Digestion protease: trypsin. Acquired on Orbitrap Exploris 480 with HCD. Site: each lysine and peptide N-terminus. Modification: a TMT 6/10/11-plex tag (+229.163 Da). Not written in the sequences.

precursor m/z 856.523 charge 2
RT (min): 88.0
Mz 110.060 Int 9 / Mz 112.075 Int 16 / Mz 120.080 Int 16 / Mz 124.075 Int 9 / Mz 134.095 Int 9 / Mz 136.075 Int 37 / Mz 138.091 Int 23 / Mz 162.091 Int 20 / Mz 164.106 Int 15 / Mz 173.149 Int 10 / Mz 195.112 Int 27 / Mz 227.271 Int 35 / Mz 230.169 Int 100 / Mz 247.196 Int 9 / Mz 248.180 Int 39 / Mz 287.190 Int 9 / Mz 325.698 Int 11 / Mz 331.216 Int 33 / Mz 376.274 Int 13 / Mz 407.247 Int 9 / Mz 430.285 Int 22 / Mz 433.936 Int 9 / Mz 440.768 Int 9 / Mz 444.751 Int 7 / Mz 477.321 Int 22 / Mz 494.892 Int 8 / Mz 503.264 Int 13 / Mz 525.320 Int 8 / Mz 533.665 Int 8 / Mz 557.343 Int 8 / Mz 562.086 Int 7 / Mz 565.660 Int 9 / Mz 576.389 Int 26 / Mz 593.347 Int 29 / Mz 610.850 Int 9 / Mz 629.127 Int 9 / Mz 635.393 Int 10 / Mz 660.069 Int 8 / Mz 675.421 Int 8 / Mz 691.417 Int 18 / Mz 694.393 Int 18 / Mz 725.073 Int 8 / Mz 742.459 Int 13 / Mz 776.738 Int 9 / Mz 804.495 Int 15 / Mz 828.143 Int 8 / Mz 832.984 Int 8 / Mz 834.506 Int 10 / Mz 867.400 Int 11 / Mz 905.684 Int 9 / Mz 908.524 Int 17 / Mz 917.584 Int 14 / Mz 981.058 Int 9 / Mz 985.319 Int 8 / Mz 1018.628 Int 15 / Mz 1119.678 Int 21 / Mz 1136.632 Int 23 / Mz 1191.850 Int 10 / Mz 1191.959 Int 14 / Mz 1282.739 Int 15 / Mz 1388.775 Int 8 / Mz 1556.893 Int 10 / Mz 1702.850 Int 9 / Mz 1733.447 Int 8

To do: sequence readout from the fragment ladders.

In neutral form, the 2+ precursor at m/z 856.523 has a mass of 1711.031 Da.

Reading the y ions from the C-terminus, with water plus a proton (19.018) as the start:
y1 376.274: +357.256 = K(+229.16)
y2 477.321: +101.047 = T
y3 576.389: +99.068 = V
y4 691.417: +115.028 = D
y5 804.495: +113.078 = L/I
y6 917.584: +113.089 = L/I
y7 1018.628: +101.044 = T
y8 1119.678: +101.050 = T
y9 1282.739: +163.061 = Y
Delta (MH+ - last y): 429.30 = an unassigned stretch

b ladder from the N-terminus, baseline proton = 1.007:
b1 331.216: +330.209 = T with the terminal +229.16
b2 430.285: +99.069 = V
b3 593.347: +163.062 = Y
b4 694.393: +101.046 = T
b6 908.524: +214.131 = a gap, perhaps L/I + T
b8 1136.632: +228.108 = a gap, perhaps D + L/I, or E + V, or M + P
Final b -> MH+ less water: 557.40 = an unassigned stretch

The matched peptide reads TVYTTLIDVTK and has a calculated mass of 1711.017 Da. The ladders do not distinguish L from I.

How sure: almost certain
Peak annotations: 136.075 = imm(Y), 230.169 = cleaved tag, 331.216 = b1+, 376.274 = y1+, 430.285 = b2+, 477.321 = y2+, 576.389 = y3+, 593.347 = b3+, 691.417 = y4+, 694.393 = b4+, 804.495 = y5+, 908.524 = b6+, 917.584 = y6+, 1018.628 = y7+, 1119.678 = y8+, 1136.632 = b8+, 1282.739 = y9+